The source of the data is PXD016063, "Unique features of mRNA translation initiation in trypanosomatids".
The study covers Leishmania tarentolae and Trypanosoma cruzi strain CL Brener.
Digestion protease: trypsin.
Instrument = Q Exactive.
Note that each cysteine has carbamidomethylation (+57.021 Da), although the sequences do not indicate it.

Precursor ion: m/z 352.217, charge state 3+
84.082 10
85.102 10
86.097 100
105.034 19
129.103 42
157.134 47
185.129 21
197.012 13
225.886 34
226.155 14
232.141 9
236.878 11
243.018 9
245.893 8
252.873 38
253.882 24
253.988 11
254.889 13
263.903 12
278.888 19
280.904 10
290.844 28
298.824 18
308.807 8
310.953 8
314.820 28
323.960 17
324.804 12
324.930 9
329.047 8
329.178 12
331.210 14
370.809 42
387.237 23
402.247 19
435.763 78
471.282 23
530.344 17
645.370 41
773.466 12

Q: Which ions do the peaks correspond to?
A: 232.141 [y2+] | 331.210 [y3+] | 402.247 [y4+] | 530.344 [y5+] | 645.370 [y6+] | 773.466 [y7+] | 387.237 [y7++] | 435.763 [y8++] | 290.844 [y8+++] | 471.282 [y9++] | 185.129 [b2+] | 157.134 [a2+] | 226.155 [int(PK)] | 84.082 [imm. K-NH3] | 86.097 [imm. L/I]

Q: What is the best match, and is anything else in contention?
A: {"LAPKDKAVGR": 0.99}